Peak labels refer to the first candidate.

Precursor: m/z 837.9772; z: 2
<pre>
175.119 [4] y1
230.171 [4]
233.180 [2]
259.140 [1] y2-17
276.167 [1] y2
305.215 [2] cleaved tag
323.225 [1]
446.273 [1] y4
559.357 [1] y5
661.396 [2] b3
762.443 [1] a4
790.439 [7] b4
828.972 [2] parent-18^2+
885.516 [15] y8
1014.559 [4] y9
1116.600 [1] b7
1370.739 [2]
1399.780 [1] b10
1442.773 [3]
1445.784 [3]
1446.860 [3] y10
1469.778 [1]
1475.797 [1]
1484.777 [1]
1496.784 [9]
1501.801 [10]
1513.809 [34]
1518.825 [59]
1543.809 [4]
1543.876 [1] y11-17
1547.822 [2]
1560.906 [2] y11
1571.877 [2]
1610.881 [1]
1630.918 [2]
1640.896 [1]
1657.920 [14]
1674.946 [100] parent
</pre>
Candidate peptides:
  NNK(tmtpro)EPTQLAVTR [secure]
Modifications: a TMTpro tag on K3
Chemical formula: C65[13C]7H124N20[15N]2O23
Share of listed intensity explained: 49%
Bond coverage: 8 of 11
Order not fixed by the main ion series: P5-Q7, A9-V10

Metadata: The sample originates from Python bivittatus. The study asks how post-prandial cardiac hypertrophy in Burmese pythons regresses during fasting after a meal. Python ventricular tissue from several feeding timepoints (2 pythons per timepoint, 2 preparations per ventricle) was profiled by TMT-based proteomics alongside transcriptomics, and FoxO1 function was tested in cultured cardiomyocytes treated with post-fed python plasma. Recorded for this sample: material: heart ventricle tissue; mixed: pooled feeding timepoints (TMT multiplex). Digest: trypsin. Acquired on Q Exactive HF-X. Charge deconvolution was applied to those fragments whose charge was readable.